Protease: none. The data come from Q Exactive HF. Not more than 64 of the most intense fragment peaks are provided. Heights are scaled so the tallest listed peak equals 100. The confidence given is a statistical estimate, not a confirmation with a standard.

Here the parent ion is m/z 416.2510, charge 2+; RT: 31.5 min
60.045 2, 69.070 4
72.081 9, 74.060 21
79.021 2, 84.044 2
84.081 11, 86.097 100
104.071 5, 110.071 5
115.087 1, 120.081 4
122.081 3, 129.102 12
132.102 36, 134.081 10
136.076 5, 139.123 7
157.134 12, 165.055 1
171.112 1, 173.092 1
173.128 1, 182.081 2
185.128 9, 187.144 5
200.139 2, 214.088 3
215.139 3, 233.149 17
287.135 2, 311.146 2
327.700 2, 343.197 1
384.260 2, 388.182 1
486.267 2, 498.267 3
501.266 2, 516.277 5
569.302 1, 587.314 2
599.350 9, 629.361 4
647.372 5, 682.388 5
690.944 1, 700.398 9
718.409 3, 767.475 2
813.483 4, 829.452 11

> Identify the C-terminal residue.
Leucine or isoleucine, L/I.

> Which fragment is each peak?
132.102 (y1), 233.149 (y2), 647.372 (y7), 718.409 (y8), 185.128 (b2), 384.260 (b4), 599.350 (b7), 700.398 (b8), 215.139 (y2-H2O), 343.197 (y4-H2O), 501.266 (y6-H2O), 629.361 (y7-H2O), 682.388 (b8-H2O), 157.134 (a2), 173.092 (internal-AT), 200.139 (internal-AK), 287.135 (internal-ASGA), 60.045 (imm S), 74.060 (imm T), 84.081 (imm K-NH3), 86.097 (imm L/I)

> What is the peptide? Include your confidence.
1. IAKASGATI - 99%

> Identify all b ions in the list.
b2, b4, b7 and b8.

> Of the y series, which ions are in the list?
y1, y2, y7 and y8.

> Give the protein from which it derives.
T-complex protein 1 subunit alpha (TCP1, P17987, Homo sapiens), residues 319 to 327.

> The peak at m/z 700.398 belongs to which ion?
The m/z 700.398 peak is b8, meaning the first 8 residues (IAKASGAT), charge 1+.